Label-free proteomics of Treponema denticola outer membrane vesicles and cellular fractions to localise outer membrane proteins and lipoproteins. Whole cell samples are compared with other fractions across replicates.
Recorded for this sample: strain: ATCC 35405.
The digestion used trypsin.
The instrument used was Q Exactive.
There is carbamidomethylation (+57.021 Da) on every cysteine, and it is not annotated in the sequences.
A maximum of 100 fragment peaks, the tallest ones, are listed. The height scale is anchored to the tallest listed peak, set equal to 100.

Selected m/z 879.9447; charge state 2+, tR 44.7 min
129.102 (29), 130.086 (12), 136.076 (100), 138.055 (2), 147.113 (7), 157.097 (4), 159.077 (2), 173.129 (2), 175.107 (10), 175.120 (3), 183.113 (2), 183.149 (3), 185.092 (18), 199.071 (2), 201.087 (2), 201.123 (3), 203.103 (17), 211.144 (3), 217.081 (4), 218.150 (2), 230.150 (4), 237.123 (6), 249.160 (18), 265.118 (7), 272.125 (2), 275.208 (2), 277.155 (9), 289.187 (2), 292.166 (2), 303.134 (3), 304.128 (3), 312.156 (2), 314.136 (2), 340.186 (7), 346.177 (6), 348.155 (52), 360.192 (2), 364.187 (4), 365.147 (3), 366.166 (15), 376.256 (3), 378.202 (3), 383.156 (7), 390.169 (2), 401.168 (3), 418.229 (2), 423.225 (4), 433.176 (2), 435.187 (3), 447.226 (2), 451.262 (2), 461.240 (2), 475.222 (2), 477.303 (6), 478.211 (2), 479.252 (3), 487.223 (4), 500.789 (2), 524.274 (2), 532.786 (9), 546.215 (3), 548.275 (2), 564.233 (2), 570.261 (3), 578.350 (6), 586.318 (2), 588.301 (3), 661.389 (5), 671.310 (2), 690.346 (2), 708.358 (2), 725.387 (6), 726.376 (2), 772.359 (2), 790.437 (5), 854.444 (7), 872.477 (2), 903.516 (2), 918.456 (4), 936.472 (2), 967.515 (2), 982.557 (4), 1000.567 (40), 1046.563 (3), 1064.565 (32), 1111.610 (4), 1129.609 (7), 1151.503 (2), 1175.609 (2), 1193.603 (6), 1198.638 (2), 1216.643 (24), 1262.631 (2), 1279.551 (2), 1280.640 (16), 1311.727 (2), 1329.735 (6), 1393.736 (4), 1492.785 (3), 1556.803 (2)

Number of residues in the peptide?
15 residues.

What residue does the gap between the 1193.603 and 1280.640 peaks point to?
Difference 87.037, in line with serine (S) (residue mass 87.032).

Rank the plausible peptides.
  TTYLSEPLEM[+15.9949]TTTKK: very high

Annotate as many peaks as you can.
- 147.113: y1
- 275.208: y2
- 376.256: y3
- 477.303: y4
- 578.350: y5
- 725.387: y6
- 967.515: y8
- 1064.565: y9
- 532.786: y9²⁺
- 1193.603: y10
- 1280.640: y11
- 1393.736: y12
- 203.103: b2
- 366.166: b3
- 479.252: b4
- 129.102: y1-H2O
- 130.086: y1-NH3
- 661.389: y6-CH4SO
- 708.358: y6-NH3
- 903.516: y8-CH4SO
- 1000.567: y9-CH4SO
- 1046.563: y9-H2O
- 500.789: y9-CH4SO²⁺
- 524.274: y9-NH3²⁺
- 1129.609: y10-CH4SO
- 588.301: y10-H2O²⁺
- 1216.643: y11-CH4SO
- 1262.631: y11-H2O
- 1492.785: y13-CH4SO
- 185.092: b2-H2O
- 348.155: b3-H2O
- 461.240: b4-H2O
- 548.275: b5-H2O
- 175.107: a2
- 173.129: int. LS-CO
- 183.113: int. LS-H2O
- 183.149: int. PL-CO
- 199.071: int. SE-H2O
- 201.123: int. LS
- 211.144: int. PL
- 217.081: int. SE
- 230.150: int. TK
- 237.123: int. TY-CO
- 249.160: int. YL-CO
- 265.118: int. TY
- 277.155: int. YL
- 314.136: int. SEP
- 340.186: int. EPL
- 346.177: int. YLS-H2O
- 360.192: int. TYL-H2O
- 364.187: int. YLS
- 378.202: int. TYL
- 390.169: int. LEM[+15.9949]
- 487.223: int. PLEM[+15.9949]
- 136.076: imm(Y)

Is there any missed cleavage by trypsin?
1, namely after K14.

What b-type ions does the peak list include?
b2, b3 and b4.